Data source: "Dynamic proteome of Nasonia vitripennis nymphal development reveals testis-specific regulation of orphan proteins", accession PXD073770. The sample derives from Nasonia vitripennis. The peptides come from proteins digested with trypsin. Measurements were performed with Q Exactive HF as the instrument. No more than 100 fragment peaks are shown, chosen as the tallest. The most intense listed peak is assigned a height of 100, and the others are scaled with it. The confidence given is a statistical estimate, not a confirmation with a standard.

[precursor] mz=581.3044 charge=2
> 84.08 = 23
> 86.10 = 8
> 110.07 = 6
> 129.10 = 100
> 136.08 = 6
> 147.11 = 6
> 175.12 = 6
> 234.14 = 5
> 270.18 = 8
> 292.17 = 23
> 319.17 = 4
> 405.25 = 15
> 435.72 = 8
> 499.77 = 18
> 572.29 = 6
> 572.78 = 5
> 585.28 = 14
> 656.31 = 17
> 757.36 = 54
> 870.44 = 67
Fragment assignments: 175.12 y1 | 319.17 y3 | 585.28 y5 | 656.31 y6 | 757.36 y7 | 870.44 y8 | 435.72 y8++ | 499.77 y9++ | 292.17 b2 | 405.25 b3 | 572.29 parent-H2O++ | 572.78 parent-NH3++ | 84.08 imm K-NH3 | 86.10 imm L/I | 110.07 imm H | 136.08 imm Y
Possible sequences:
1. YKLTAHEGSR, probability 99%
Modified residues: none; Formula: C50H80N16O16; Mass error: +0.4 ppm; Share of listed intensity explained: 70%; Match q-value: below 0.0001; Neutral mass: 1160.594 Da